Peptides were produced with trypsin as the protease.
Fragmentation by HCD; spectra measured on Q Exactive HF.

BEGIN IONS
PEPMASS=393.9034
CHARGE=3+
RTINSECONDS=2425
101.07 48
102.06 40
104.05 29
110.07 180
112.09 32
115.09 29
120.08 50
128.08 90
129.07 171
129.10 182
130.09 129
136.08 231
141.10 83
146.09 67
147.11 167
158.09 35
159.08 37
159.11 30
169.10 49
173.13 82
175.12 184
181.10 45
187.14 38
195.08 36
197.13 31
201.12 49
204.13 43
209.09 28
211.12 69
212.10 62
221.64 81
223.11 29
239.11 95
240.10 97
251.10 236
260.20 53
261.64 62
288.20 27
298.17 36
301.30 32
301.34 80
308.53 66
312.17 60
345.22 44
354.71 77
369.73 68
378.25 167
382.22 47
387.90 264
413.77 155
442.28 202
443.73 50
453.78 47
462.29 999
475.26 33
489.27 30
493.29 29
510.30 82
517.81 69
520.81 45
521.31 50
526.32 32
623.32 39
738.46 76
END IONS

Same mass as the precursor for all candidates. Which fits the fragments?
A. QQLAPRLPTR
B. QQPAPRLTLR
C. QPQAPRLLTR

B, peptide QQPAPRLTLR. Ion types: b and y; matched: 3 for A, 6 for B and 4 for C.

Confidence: 0.99
Peak identities: 101.07 a1, 112.09 R-NH3 immonium, 141.10 internal PA-CO, 158.09 y1-NH3, 169.10 internal PA, 175.12 y1, 239.11 b2-H2O, 240.10 b2-NH3, 288.20 y2, 308.53 y8 3+, 369.73 y6-NH3 2+, 378.25 y6 2+, 387.90 precursor-H2O 3+, 413.77 y7 2+, 453.78 y8-NH3 2+, 462.29 y8 2+, 517.81 y9-NH3 2+, 526.32 y9 2+, 738.46 y6-NH3